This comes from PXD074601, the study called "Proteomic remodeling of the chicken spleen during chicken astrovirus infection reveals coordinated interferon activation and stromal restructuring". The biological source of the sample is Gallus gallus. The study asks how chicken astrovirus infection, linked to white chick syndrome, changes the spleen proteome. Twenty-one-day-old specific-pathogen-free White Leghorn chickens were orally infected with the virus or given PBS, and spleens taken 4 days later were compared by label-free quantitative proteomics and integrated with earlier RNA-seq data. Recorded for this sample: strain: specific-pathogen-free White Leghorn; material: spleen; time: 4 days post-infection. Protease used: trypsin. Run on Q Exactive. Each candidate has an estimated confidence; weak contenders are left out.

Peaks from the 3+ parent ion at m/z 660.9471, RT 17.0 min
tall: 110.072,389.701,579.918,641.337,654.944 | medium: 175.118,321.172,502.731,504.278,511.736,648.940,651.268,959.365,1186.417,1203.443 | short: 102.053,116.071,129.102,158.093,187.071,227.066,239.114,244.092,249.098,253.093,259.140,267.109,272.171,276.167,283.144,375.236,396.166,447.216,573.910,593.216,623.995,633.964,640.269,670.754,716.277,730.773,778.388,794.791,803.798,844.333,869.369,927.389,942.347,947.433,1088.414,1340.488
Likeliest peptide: QDGEREEDEDHHEVTR
How sure: 99%
PTMs: none
Chemical formula: C77H117N27O35
Theoretical neutral mass: 1979.8205 Da
Mass error: -0.5 ppm
Matched intensity: 84%
Backbone bonds with an ion: 10 of 15
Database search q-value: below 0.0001
Source protein: Nuclear pore complex protein Nup98-Nup96 (NUP98, A0A8V0XI70)
Location: 646-661
Taxon: Gallus gallus
Observed mass: 1979.819 Da
Stretches of unproven order: Q1-D2, G3-E7
Fragment annotation:
654.94,precursor-H2O+++
110.07,imm. H
389.70,y6++
641.34,y5
579.92,y14+++
321.17,y5++
504.28,y4
1203.44,b10
959.37,b8
502.73,y8-H2O++
175.12,y1
511.74,y8++
1186.42,b10-NH3
375.24,y3
1340.49,b11
869.37,y14++
670.75,b11++
942.35,b8-NH3
447.22,y7++
778.39,y6
593.22,b10-H2O++
844.33,b7
803.80,b13++
794.79,b13-H2O++
730.77,b12-NH3++
276.17,y2
1088.41,b9
267.11,int. HE
259.14,y2-NH3
227.07,b2-NH3
158.09,y1-NH3
239.11,int. HE-CO
253.09,int. DH
249.10,int. HE-H2O
187.07,int. GE
244.09,b2